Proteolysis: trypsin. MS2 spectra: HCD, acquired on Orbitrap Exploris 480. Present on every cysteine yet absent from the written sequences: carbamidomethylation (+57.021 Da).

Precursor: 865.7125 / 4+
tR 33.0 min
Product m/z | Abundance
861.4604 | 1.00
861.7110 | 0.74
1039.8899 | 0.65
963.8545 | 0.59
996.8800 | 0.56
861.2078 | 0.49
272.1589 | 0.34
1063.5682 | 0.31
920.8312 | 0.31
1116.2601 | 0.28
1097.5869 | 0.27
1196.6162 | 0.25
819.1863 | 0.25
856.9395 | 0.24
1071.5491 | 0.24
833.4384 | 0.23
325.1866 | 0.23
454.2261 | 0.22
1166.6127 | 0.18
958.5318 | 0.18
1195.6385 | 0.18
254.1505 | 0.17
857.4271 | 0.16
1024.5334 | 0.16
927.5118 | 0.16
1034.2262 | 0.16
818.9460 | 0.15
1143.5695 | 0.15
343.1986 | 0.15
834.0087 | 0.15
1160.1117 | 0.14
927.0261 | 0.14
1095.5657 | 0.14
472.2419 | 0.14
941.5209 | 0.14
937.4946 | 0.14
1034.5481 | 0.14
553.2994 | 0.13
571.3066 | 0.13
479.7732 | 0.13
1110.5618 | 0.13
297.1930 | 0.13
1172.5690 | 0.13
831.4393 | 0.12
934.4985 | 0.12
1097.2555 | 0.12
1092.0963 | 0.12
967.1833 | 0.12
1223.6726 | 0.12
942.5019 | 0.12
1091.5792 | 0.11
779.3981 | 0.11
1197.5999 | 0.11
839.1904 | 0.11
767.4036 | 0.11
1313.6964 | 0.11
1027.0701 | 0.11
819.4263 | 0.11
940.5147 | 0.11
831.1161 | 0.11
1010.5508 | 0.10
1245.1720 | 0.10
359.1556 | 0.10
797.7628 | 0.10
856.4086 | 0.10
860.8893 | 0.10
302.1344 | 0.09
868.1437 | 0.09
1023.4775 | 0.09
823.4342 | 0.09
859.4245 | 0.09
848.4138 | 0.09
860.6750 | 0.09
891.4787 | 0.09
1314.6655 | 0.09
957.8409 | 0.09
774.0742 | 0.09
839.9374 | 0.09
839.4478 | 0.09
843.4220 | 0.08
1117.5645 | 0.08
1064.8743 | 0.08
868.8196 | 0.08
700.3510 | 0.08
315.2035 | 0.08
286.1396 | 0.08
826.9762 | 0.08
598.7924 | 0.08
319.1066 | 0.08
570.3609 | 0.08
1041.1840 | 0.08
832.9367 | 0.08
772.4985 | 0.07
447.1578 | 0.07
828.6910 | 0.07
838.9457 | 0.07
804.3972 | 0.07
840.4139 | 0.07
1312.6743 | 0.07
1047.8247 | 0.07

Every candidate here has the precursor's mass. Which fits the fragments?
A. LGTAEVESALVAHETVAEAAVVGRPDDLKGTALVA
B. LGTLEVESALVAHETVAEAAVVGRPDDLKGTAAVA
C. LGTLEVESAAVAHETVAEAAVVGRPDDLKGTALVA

A, i.e. LGTAEVESALVAHETVAEAAVVGRPDDLKGTALVA. A count of matched b and y ions gives 24 for A, 5 for B and 15 for C.

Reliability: 99%
Labelled peaks: 861.4604 p-NH3^4 | 861.7110 p-NH3^4+i | 1039.8899 y31^3 | 963.8545 y29^3 | 996.8800 y30^3 | 861.2078 p-H2O^4 | 272.1589 b3 | 1063.5682 y32^3 | 920.8312 y28^3 | 1116.2601 y34^3 | 1097.5869 y33^3+i | 325.1866 b4-H2O | 454.2261 b5-H2O | 1195.6385 y24^2 | 254.1505 b3-H2O | 343.1986 b4 | 1160.1117 y23^2 | 927.0261 y19^2 | 472.2419 b5 | 553.2994 b6-H2O | 571.3066 b6 | 934.4985 b28^3 | 1097.2555 y33^3 | 1091.5792 y22^2 | 1027.0701 y21^2 | 1245.1720 y25^2 | 359.1556 int GTAE | 302.1344 int TAE | 868.1437 y26^3 | 891.4787 y18^2 | 839.9374 b17^2 | 700.3510 b7 | 315.2035 a4 | 826.9762 y17^2 | 772.4985 y8 | 840.4139 b9-H2O